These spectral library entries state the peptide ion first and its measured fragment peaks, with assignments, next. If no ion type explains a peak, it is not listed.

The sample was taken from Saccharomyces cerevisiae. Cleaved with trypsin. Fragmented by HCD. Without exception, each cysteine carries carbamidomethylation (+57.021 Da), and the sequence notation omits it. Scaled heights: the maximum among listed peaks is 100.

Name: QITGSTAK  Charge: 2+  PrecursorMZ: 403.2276
74.060 | 3 imm. T,
84.045 | 14 imm. Q-17,
84.081 | 11 imm. K-17,
86.097 | 100 imm. L/I,
101.072 | 2 a1,
129.103 | 16 y1-18,
130.087 | 7 y1-17,
147.114 | 12 y1,
200.141 | 2 y2-18,
201.125 | 11 y2-17,
214.157 | 2 a2,
218.152 | 13 y2,
394.223 | 2 precursor-18(2+),
463.255 | 2 y5,
564.304 | 3 y6
Certainty: 0.95

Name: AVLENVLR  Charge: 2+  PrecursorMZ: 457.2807
84.045 | 7 imm. E-18,
86.097 | 100 imm. L/I,
102.056 | 3 imm. E,
143.119 | 20 a2,
158.094 | 2 y1-17,
171.114 | 7 b2,
175.121 | 18 y1,
501.319 | 9 y4,
630.363 | 12 y5,
743.448 | 20 y6
Certainty: 0.98